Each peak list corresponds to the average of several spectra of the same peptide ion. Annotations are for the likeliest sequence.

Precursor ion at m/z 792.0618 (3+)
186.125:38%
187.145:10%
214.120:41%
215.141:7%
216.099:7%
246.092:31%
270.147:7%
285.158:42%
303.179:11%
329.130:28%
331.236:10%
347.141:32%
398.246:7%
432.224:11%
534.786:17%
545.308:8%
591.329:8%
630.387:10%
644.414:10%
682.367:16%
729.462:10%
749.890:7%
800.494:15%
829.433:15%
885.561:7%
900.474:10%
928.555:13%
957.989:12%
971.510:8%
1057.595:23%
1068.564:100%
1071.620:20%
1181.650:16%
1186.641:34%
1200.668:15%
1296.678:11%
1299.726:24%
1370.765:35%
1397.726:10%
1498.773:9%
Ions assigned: {"187.145": "int. TI-CO", "215.141": "int. TI", "216.099": "int. NT", "246.092": "b2", "303.179": "y2", "329.130": "b3-H2O", "347.141": "b3", "432.224": "y3", "534.786": "y9^2", "545.308": "y4", "591.329": "y10^2", "682.367": "y5", "749.890": "y13^2", "829.433": "y6", "900.474": "y7", "957.989": "y17^2", "971.510": "y8", "1068.564": "y9", "1181.650": "y10", "1296.678": "y11", "1397.726": "y12", "1498.773": "y13"}
Assignment: MNTISSLETTDLPAAFHIEQR
Confidence: near certain, 99%
Lower-ranked matches: none close
Elemental formula: C102H164N28O35S; Monoisotopic mass: 2373.1635 Da; Share of listed intensity explained: 51%; Backbone bonds with an ion: 15 of 20; Order not fixed by the main ion series: M1-N2, S5-E8, Q20-R21

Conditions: Origin (species): Escherichia coli. Fragment ions were generated by HCD.